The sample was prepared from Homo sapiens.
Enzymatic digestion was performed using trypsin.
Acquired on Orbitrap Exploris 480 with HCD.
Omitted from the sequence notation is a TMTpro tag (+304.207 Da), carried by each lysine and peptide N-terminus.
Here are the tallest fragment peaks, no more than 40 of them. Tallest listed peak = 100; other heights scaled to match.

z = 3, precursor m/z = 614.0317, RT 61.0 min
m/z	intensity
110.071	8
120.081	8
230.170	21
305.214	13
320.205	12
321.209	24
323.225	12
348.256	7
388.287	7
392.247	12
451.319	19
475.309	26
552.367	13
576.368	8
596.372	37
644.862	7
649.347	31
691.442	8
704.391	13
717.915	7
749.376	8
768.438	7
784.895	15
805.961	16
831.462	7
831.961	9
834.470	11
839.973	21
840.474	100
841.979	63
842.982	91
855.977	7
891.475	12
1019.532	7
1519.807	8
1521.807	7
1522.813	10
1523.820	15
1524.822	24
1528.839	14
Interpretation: TQDLEGALRTK
Reliability: very high
Next best: none
Mods: only the fixed ones; Chemical formula: C67[13C]14H140N18[15N]4O25; Theoretical neutral mass: 1839.0711 Da; Bond coverage: 6 of 10; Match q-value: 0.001; Protein: Leucine zipper putative tumor suppressor 1 (LZTS1, Q9Y250); Residues: 433-443; Protein's organism: Homo sapiens; Observed mass: 1839.073 Da
Fragment ions: cleaved tag 305.214 | y1 451.319 | y6++ 475.309 | y2 552.367 | y8++ 596.372 | b9++ 644.862 | b3 649.347 | y3-NH3 691.442 | y10++ 717.915 | b5 891.475 | b7 1019.532